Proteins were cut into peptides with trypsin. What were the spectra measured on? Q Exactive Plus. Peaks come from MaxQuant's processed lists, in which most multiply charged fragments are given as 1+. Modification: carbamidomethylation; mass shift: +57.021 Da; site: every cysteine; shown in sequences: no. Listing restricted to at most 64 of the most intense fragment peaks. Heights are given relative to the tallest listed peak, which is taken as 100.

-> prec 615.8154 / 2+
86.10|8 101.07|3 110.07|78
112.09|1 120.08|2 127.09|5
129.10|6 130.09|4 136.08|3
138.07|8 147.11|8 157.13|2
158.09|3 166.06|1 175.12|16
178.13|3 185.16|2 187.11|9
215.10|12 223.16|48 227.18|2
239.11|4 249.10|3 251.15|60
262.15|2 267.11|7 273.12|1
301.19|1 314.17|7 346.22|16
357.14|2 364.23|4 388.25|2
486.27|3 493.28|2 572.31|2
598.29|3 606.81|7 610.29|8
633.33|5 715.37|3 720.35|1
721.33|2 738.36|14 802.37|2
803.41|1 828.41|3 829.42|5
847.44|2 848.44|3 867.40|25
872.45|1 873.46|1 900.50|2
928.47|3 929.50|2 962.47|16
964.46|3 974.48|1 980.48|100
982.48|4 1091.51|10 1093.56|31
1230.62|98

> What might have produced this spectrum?
HLLEQGYQSR (prob. 99%)

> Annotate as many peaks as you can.
y8+ 980.48
parent+ 1230.62
imm. H 110.07
b2+ 251.15
a2+ 223.16
y9+ 1093.56
y7+ 867.40
y1+ 175.12
y8-H2O+ 962.47
b3-H2O+ 346.22
y6+ 738.36
imm. L/I 86.10
y5+ 610.29
parent-H2O++ 606.81
b3+ 364.23
imm. Y 136.08
y1-NH3+ 158.09
imm. Q 101.07
y2+ 262.15
y6-NH3+ 721.33
b4+ 493.28
internal LL 227.18
y6-H2O+ 720.35
imm. R-NH3 112.09